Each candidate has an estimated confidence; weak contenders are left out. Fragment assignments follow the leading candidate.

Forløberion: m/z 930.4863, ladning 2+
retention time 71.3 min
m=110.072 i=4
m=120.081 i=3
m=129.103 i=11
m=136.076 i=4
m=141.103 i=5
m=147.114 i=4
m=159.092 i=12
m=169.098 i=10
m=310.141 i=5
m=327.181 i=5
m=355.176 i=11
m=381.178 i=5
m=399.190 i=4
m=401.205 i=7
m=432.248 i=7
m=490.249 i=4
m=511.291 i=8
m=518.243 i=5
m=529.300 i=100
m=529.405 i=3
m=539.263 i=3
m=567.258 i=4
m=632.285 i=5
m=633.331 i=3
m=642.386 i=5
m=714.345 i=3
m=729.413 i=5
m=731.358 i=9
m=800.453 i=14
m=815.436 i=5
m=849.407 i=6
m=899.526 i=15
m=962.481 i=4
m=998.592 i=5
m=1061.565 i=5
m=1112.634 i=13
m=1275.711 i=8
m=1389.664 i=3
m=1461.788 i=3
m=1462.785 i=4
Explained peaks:
y1+ +K	147.114
y4+ +PST	432.248
y5+ +P	529.300
y6+ +I	642.386
y7+ +S	729.413
y8+ +A	800.453
y9+ +V	899.526
y10+ +V	998.592
y11+ +N	1112.634
y12+ +Y	1275.711
y13+ +W	1461.788
y15++ +PA	815.436
b4+	399.190
y1-H2O+	129.103
y5-H2O+	511.291
b3-H2O+	310.141
b4-H2O+	381.178
b5-H2O+	567.258
int PA-CO	141.103
int PA	169.098
int PAW	355.176
int PAWY	518.243
int PAWYN	632.285
int PAWYNV	731.358
imm Y	136.076
imm W	159.092
y13+ iso1	1462.785
Rank 1: ETPAWYNVVASIPPSTK (high)
Modified residues: none
Formula: C86H130N20O26
Calculated monoisotopic mass: 1858.9465 Da
Share of listed intensity explained: 84%
Protein: Small ribosomal subunit protein mS23 (RSM25, P40496)
Location: 25-41
Species: Saccharomyces cerevisiae
Precursor neutral mass: 1858.958 Da
Order not shown by the fragments: E1-T2, P3-A4, P14-T16

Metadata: In terms of species, the sample is from Saccharomyces cerevisiae. Recorded for this sample: material: mitochondria; genotype: wild type; method: Orbitrap Exploris 480, DDA positive mode. Peptides were generated by digestion with trypsin. The experiment used HCD for fragmentation.